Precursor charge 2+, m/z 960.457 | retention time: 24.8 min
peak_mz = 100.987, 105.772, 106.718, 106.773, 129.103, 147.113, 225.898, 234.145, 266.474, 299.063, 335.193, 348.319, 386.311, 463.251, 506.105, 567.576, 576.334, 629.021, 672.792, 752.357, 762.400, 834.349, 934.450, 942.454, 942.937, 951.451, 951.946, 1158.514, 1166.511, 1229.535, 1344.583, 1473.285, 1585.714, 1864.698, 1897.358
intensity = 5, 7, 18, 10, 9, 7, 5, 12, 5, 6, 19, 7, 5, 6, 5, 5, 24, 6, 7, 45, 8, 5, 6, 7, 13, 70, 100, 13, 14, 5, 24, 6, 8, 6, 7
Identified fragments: 951.946 (p-NH3(2+)), 951.451 (p-H2O(2+)), 576.334 (y5), 1344.583 (b14), 335.193 (y3), 1158.514 (b12), 234.145 (y2), 129.103 (y1-H2O), 762.400 (y7), 1585.714 (b16), 672.792 (b14(2+)), 147.113 (y1), 463.251 (y4), 934.450 (y9)
Sequence: QRLENSGGSGGDADLQTSK
How sure: 90%
Elemental formula: C75H126N26O33 | Calculated mass: 1918.8981 Da | Explained intensity: 62% | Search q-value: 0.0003 | Source protein: EDR1/CTR1/ARMC3-like peptidase-like domain-containing protein (AXG93_1865s1260, A0A176WG91) | Protein positions: 106-124 | Organism: Marchantia polymorpha

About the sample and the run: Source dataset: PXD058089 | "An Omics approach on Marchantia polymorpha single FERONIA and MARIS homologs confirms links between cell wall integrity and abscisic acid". organism=Marchantia polymorpha. The digestion used trypsin. Spectra from Q Exactive Plus, fragmentation method HCD.